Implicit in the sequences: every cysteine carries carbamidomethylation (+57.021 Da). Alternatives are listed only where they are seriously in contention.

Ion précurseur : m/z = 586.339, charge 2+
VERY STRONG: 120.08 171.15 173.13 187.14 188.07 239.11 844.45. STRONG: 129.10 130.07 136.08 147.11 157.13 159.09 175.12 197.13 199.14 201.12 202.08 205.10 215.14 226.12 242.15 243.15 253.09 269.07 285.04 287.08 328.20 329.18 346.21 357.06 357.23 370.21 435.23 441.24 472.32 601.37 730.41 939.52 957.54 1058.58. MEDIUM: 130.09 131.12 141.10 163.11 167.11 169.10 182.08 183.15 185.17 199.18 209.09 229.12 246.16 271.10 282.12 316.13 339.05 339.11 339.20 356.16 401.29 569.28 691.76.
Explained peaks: 175.12 (y1 +R), 246.16 (y2 +A), 472.32 (y4 +LL), 601.37 (y5 +E), 730.41 (y6 +E), 201.12 (b2 +SL), 329.18 (b3 +Q), 173.13 (a2)
Plausible peptides:
- SLQLEELLAR: probable
Elemental formula: C51H90N14O17 | Cleavages seen: 7 of 9 | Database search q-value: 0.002 | Source protein: Sodium leak channel NALCN (NALCN, Q8IZF0) | Species: Homo sapiens | Observed mass: 1170.663 Da

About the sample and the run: The sample was sourced from Homo sapiens. Peptides were produced with trypsin as the protease. These are HCD spectra acquired on Q Exactive HF.